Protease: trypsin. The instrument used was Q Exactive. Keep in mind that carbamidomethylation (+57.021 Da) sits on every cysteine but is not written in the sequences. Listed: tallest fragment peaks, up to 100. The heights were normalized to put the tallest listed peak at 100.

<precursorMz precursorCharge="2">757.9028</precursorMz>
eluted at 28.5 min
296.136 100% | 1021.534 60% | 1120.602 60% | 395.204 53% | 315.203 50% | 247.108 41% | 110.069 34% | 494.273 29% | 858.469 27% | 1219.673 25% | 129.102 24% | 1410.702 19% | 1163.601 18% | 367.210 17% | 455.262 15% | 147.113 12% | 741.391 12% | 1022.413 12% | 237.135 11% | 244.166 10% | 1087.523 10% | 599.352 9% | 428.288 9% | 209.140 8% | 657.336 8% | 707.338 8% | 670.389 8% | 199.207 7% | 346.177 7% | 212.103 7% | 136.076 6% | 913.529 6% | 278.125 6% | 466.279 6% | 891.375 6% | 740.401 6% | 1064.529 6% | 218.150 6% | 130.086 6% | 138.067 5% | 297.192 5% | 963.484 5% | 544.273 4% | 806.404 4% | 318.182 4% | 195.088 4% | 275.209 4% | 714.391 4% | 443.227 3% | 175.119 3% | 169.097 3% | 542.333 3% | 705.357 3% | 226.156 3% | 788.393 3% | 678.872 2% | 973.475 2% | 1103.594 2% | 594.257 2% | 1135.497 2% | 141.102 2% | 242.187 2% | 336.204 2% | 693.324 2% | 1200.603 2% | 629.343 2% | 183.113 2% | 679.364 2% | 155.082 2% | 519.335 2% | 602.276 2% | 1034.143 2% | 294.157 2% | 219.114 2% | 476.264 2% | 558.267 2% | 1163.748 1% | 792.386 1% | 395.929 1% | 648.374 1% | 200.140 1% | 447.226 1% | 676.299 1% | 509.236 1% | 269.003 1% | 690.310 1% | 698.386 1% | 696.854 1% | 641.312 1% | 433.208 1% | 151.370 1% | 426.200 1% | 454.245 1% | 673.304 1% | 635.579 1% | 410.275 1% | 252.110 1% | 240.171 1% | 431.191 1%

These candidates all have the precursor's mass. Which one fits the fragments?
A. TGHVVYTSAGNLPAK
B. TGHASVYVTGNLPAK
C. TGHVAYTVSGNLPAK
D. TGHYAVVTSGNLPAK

TGHVVYTSAGNLPAK, listed as A. Number of matched b and y ions: 19 for A, 12 for B, 14 for C and 12 for D.

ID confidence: confident, 99%
Ions assigned:
* 296.14 = b3
* 1021.53 = y10
* 1120.60 = y11
* 395.20 = b4
* 315.20 = y3
* 110.07 = imm. H
* 494.27 = b5
* 858.47 = y9
* 1219.67 = y12
* 129.10 = y1-H2O
* 367.21 = a4
* 147.11 = y1
* 237.14 = int HV
* 1087.52 = b11
* 599.35 = y6
* 428.29 = y4
* 209.14 = int HV-CO
* 657.34 = b6
* 670.39 = y7
* 136.08 = imm. Y
* 278.13 = b3-H2O
* 466.28 = a5
* 740.40 = y8-NH3
* 218.15 = y2
* 130.09 = y1-NH3
* 297.19 = y3-H2O
* 195.09 = int GH
* 169.10 = int PA
* 542.33 = y5
* 678.87 = y13 2+
* 973.48 = b10
* 141.10 = int PA-CO
* 336.20 = int HVV
* 1200.60 = b12
* 629.34 = a6
* 294.16 = int GHV
* 476.26 = b5-H2O
* 200.14 = y2-H2O
* 410.28 = y4-H2O